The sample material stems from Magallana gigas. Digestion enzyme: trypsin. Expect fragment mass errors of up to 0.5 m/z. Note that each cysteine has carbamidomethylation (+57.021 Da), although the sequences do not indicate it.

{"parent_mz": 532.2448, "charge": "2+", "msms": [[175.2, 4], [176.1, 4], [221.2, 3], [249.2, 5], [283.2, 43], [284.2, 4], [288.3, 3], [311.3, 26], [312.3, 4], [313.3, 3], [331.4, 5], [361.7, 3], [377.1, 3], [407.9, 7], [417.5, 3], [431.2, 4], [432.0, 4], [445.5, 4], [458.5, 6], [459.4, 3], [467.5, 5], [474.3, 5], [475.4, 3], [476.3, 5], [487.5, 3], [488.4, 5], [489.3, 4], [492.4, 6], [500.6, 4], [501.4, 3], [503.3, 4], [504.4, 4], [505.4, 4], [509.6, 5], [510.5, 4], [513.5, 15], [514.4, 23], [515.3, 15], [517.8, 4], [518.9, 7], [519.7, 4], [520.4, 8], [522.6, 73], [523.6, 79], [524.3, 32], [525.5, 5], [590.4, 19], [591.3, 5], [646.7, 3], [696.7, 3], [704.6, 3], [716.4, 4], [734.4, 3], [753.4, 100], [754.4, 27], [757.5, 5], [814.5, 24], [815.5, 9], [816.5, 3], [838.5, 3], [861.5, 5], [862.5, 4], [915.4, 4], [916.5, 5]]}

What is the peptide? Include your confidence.
FYYNNNTK (0.95)

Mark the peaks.
a2+ 283.2, b2+ 311.3, b3+ 474.3, y4+ 476.3, precursor-H2O++ 523.6, y5+ 590.4, y5+ M+1 591.3, y6+ 753.4, y6+ M+1 754.4, y7+ 916.5

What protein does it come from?
Ras GTPase-activating-like protein IQGAP1 (A0A8W8HRH0), residues 694 to 701; it is shared, with other genes numbering 1.

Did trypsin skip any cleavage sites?
Missed sites: 0.

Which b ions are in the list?
b2 and b3.